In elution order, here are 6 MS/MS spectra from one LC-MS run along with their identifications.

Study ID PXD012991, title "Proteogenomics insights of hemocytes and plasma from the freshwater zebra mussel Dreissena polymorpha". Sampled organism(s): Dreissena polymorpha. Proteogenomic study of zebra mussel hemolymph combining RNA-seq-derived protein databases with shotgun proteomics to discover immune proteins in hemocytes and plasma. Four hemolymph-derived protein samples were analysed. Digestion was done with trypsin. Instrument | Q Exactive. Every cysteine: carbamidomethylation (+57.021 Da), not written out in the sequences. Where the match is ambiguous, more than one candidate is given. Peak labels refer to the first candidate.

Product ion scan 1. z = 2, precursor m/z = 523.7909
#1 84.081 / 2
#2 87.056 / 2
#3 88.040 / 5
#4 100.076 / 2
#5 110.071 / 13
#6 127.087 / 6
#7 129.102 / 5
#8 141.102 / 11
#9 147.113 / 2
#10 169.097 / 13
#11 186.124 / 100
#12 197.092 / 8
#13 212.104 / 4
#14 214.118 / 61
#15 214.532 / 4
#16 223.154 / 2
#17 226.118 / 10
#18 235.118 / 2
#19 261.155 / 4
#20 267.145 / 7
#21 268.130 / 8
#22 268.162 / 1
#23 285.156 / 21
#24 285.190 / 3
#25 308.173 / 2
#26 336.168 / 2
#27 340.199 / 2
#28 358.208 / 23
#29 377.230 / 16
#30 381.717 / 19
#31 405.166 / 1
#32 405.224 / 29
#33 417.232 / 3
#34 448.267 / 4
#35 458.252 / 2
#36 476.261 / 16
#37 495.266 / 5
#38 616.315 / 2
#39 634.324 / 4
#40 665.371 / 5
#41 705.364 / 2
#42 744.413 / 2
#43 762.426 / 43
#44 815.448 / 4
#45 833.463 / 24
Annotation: 84.081: imm. K-NH3; 87.056: a1; 110.071: imm. H; 129.102: y1-H2O; 141.102: AP-CO internal; 147.113: y1; 169.097: AP internal; 186.124: a2; 197.092: b2-NH3; 212.104: PN internal; 214.118: b2; 226.118: APG internal; 235.118: HP internal; 261.155: y2; 267.145: b3-H2O; 268.130: b3-NH3; 285.156: b3; 308.173: GLH internal; 340.199: y3-H2O; 358.208: y3; 381.717: y7 2+; 405.224: PGLH internal; 417.232: y8 2+; 458.252: y9-NH3 2+; 495.266: y4; 665.371: y6; 762.426: y7; 833.463: y8
Best candidate: NVAPGLHPNK - 99%
Modifications: none; Share of listed intensity explained: 85%; Observed mass: 1045.567 Da

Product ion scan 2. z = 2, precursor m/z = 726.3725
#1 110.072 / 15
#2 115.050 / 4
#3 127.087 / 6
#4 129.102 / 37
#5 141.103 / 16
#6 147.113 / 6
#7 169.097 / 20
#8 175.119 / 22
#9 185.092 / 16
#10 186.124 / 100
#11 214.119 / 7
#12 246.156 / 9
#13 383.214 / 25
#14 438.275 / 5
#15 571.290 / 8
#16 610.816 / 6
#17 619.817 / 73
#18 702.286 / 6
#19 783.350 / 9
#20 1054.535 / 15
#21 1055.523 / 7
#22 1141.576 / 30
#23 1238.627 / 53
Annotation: 129.102: y1-H2O; 147.113: y1; 185.092: PS internal; 186.124: a2; 214.119: b2; 438.275: y3; 571.290: y10 2+; 610.816: y11-H2O 2+; 619.817: y11 2+; 1054.535: y9; 1141.576: y10; 1238.627: y11
Best candidate: NVPSGTEETVYKK - 90%
Modifications: none; Share of listed intensity explained: 72%; Observed mass: 1450.730 Da

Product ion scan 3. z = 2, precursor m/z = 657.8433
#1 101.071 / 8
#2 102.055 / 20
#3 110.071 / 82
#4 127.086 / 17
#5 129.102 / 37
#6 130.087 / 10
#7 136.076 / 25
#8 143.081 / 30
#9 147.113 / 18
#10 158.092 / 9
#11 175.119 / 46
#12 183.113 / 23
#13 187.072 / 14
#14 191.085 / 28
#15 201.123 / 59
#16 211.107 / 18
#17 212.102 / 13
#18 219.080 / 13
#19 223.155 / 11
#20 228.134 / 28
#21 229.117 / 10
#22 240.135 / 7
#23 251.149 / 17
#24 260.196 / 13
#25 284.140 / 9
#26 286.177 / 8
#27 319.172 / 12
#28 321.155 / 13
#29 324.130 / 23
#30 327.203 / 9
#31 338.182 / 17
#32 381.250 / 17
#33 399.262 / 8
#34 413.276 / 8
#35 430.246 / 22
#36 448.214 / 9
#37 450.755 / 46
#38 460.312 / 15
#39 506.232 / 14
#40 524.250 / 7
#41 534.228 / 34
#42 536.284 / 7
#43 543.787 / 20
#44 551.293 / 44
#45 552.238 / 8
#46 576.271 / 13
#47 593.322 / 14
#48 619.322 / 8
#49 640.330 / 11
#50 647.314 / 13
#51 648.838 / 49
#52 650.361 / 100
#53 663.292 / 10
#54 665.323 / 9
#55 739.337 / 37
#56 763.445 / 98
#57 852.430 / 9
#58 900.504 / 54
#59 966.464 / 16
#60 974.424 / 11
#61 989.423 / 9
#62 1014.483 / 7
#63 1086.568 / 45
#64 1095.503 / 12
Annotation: 102.055: a1; 110.071: imm. H; 136.076: imm. Y; 158.092: y1-NH3; 175.119: y1; 187.072: GE internal; 201.123: a2; 211.107: b2-H2O; 223.155: HL-CO internal; 229.117: b2; 251.149: HL internal; 321.155: y2-NH3; 324.130: GEH internal; 327.203: LVN internal; 338.182: y2; 450.755: y7 2+; 534.228: b5-H2O; 543.787: y9 2+; 551.293: y4; 552.238: b5; 593.322: y10 2+; 647.314: b6-H2O; 648.838: precursor-H2O 2+; 650.361: y5; 665.323: b6; 763.445: y6; 900.504: y7; 1086.568: y9
Best candidate: EVGEHLVNVYR - 99%
Modifications: none; Share of listed intensity explained: 63%; Observed mass: 1313.672 Da

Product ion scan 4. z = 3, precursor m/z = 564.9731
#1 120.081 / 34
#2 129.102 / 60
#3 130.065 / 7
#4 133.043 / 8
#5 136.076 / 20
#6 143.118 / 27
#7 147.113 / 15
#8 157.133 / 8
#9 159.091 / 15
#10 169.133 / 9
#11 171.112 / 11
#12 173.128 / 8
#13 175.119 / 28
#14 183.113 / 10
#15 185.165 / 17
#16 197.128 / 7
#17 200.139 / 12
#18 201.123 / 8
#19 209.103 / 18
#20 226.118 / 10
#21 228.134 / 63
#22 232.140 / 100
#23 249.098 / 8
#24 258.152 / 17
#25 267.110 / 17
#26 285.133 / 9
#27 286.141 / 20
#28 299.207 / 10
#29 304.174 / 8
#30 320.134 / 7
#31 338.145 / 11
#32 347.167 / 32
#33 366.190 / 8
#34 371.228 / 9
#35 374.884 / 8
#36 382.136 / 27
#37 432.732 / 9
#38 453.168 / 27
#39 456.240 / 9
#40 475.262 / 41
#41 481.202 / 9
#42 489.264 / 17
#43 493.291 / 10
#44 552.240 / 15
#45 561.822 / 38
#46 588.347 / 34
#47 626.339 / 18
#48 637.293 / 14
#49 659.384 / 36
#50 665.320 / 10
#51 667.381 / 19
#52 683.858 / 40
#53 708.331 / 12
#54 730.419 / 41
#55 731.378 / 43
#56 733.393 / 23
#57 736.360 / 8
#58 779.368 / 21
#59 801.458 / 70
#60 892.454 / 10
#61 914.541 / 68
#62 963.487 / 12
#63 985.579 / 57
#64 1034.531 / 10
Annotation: 143.118: GL-CO internal; 171.112: GL internal; 175.119: y1; 200.139: a3; 209.103: HA internal; 228.134: b3; 232.140: y2; 249.098: EH-H2O internal; 267.110: EH internal; 320.134: EHA-H2O internal; 338.145: EHA internal; 347.167: y3; 382.136: DEH internal; 475.262: y4; 481.202: VDEH internal; 489.264: y14 3+; 493.291: y10 2+; 561.822: y11 2+; 588.347: y5; 626.339: y12 2+; 659.384: y6; 683.858: y13 2+; 708.331: b7; 730.419: y7; 733.393: y14 2+; 779.368: b8; 801.458: y8; 892.454: b9; 914.541: y9; 963.487: b10; 985.579: y10; 1034.531: b11
Best candidate: GGLVDEHALAAALKDGR - 99%
Modifications: none; Share of listed intensity explained: 66%; Observed mass: 1691.897 Da

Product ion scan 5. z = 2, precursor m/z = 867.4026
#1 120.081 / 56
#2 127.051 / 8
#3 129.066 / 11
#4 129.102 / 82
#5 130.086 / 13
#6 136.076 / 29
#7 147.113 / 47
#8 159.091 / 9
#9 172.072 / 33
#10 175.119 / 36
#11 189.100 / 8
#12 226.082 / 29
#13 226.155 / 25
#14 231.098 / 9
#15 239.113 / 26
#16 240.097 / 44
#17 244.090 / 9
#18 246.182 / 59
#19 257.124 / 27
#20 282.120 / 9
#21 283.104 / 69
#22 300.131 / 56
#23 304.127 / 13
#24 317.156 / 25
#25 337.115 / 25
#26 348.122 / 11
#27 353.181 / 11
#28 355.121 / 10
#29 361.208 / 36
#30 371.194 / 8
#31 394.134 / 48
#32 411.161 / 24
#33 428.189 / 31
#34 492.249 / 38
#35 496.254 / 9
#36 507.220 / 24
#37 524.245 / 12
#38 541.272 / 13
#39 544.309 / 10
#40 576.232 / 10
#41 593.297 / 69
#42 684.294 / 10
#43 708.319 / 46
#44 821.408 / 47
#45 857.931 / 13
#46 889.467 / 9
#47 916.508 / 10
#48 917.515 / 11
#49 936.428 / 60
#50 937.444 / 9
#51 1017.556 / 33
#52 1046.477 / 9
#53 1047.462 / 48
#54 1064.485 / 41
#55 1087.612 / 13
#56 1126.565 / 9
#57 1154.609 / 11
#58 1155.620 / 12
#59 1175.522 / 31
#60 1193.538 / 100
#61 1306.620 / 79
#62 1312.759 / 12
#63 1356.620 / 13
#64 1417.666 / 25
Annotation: 129.102: y1-H2O; 130.086: y1-NH3; 147.113: y1; 172.072: b2; 246.182: y2; 257.124: QQ internal; 282.120: b3-H2O; 283.104: b3-NH3; 300.131: b3; 348.122: DTM internal; 353.181: QLE-H2O internal; 361.208: y3; 371.194: QLE internal; 411.161: b4-NH3; 428.189: b4; 492.249: y4; 524.245: b5-NH3; 541.272: b5; 593.297: y5; 708.319: y6; 821.408: y7; 936.428: y8; 1046.477: y9-H2O; 1047.462: y9-NH3; 1064.485: y9; 1175.522: y10-H2O; 1193.538: y10; 1306.620: y11
Best candidate: GNQQLEQDLDTMDVK - 99%
Modifications: none; Share of listed intensity explained: 63%; Observed mass: 1732.791 Da

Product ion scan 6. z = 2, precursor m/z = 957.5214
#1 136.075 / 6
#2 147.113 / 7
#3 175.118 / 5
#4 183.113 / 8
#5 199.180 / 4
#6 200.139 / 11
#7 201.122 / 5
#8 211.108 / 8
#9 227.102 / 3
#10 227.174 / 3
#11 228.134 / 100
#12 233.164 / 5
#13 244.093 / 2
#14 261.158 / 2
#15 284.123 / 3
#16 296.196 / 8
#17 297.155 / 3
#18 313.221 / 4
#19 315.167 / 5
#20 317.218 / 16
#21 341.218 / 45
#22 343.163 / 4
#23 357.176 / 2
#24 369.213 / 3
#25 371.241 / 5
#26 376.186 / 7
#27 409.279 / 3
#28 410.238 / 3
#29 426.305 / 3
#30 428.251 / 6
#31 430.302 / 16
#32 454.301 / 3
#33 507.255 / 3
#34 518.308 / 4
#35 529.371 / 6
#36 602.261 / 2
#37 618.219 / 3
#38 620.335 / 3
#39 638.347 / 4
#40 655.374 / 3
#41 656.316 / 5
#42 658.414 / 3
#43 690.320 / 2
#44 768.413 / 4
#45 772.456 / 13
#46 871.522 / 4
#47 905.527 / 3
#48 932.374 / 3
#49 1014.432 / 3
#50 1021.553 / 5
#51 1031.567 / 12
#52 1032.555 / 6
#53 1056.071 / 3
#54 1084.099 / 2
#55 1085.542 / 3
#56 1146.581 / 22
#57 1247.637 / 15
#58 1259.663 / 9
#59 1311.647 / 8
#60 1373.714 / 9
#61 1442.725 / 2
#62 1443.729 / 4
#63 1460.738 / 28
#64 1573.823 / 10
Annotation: 147.113: y1; 183.113: IS-H2O internal; 199.180: II-CO internal; 200.139: a2; 201.122: IS internal; 211.108: b2-NH3; 227.174: II internal; 228.134: b2; 244.093: NE internal; 297.155: ISN-H2O internal; 313.221: a3; 315.167: ISN internal; 317.218: y3; 341.218: b3; 343.163: NLD internal; 426.305: a4; 428.251: NIIS internal; 430.302: y4; 454.301: b4; 529.371: y5; 638.347: b6-NH3; 655.374: b6; 658.414: y6; 772.456: y7; 871.522: y8; 1146.581: y10; 1259.663: y11; 1373.714: y12; 1442.725: y13-H2O; 1443.729: y13-H2O 13C; 1460.738: y13; 1573.823: y14
Best candidate: LNIISNLDCVNEVIGIK - 99%
Modifications: only the fixed ones; Share of listed intensity explained: 72%; Observed mass: 1913.028 Da